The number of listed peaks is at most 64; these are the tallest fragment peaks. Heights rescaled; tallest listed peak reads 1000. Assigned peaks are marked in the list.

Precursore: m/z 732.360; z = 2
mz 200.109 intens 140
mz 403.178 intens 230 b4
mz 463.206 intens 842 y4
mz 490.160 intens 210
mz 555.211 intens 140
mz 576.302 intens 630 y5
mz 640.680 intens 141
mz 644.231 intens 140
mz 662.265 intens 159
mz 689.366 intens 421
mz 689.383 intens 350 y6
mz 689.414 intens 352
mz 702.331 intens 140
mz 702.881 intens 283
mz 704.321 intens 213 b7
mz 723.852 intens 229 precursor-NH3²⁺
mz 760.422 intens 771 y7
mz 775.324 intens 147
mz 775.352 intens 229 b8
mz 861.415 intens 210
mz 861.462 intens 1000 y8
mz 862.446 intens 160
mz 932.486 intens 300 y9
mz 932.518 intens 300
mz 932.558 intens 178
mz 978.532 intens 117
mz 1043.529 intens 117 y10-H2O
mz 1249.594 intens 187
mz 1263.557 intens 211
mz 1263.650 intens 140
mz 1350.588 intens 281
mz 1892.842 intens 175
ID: ISSDEATAIIGAC(cam)R
Confidence: near certain
Runners-up: n/a
Modified residues: carbamidomethylation on C13 | Monoisotopic mass: 1462.7086 Da | Matched intensity: 54% | Source protein: fumarate hydratase (T265_06847, A0A075ACZ8) | Residues: 72-85

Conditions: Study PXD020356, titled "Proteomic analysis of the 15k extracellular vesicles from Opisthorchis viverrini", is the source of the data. The specimen is from Opisthorchis viverrini. Conditions of this sample: material: extracellular vesicles pelleting at 15,000 g (microvesicles); extract: EV cargo (luminal) proteins. The peptides result from digestion with trypsin. Analysis was carried out on TripleTOF 6600.